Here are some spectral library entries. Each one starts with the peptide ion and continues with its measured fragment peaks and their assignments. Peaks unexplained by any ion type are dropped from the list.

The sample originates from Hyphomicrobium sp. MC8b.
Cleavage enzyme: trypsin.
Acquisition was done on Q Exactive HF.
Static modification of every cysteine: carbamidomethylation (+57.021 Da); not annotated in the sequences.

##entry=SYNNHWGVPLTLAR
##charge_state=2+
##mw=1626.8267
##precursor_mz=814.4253
# m/z	int	annotation
826.515	100.00	y_8
1012.593	84.33	y_9
670.423	67.63	y_6
175.119	40.58	y_1
588.253	29.27	a_5
223.107	22.75	a_2
1149.663	9.34	y_10
859.348	9.10	b_7
159.092	8.91	imm W
653.390	8.01	y_6-NH3
616.248	7.87	b_5
769.487	7.47	y_7
246.155	6.95	y_2
252.109	6.67	internal NH
251.102	6.14	b_2
136.076	5.89	imm Y
END
Estimated confidence: 0.90

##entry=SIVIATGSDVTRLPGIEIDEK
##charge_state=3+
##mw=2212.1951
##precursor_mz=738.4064
# m/z	int	annotation
173.129	100.00	a_2
201.124	85.30	b_2
300.192	40.04	b_3
258.145	32.96	y_2-H2O
901.473	31.30	y_17^2 isotope
276.156	27.15	y_2
185.165	23.55	internal IV-CO
900.971	21.37	y_17^2
391.183	17.27	y_3
900.472	16.87	y_8
213.160	14.28	internal IV
865.451	13.92	y_16^2
504.268	12.20	y_4
633.311	9.64	y_5
625.316	7.30	internal PGIEID
814.927	7.18	y_15^2
185.129	6.70	internal IA
397.209	6.30	internal PGIE
1169.648	5.55	y_10
1270.697	5.51	y_11
END
Estimated confidence: 0.99

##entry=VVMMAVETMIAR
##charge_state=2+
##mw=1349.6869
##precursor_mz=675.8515
# m/z	int	annotation
171.149	100.00	a_2
890.475	94.24	y_8
199.144	90.77	b_2
1152.555	60.55	y_10
1021.515	52.64	y_9
819.437	47.66	y_7
720.371	45.00	y_6
591.327	36.45	y_5
175.119	28.20	y_1
263.087	27.78	internal MM
104.053	26.10	imm M
334.124	24.63	internal MMA
330.186	20.76	b_3
235.093	20.45	internal MM-CO
302.153	13.34	internal MAV
490.279	9.96	y_4
433.193	9.78	internal VMMA
231.117	7.98	internal VM
359.241	7.85	y_3
203.121	7.73	internal VM-CO
143.118	7.54	internal AV-CO
246.155	4.99	y_2
401.218	4.35	y_7-H2O^2
171.113	4.29	internal AV
702.361	4.21	y_6-H2O
203.085	3.82	internal MA
175.090	3.04	internal MA-CO
233.095	3.01	internal TM
229.127	2.96	y_2-NH3
461.203	2.70	internal VETM
END
Estimated confidence: 0.99

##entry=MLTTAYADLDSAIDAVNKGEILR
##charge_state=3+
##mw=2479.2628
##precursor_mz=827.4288
# m/z	int	annotation
217.137	100.00	a_2
1114.621	84.93	y_10
999.588	69.52	y_9
1227.702	55.48	y_11
1385.771	43.13	y_13
829.491	43.08	y_7
245.133	38.94	b_2
1500.800	35.47	y_14
175.120	28.79	y_1
587.350	28.50	y_5
350.133	25.73	internal YAD
928.560	24.05	y_8
1298.734	23.04	y_12
207.113	22.21	internal AY-CO
235.107	21.38	internal AY
734.349	20.89	b_7-H2O
229.118	20.23	internal DL
1728.906	16.79	y_16
900.477	16.11	y_17^2
201.124	13.12	internal DL-CO
END
Estimated confidence: 0.99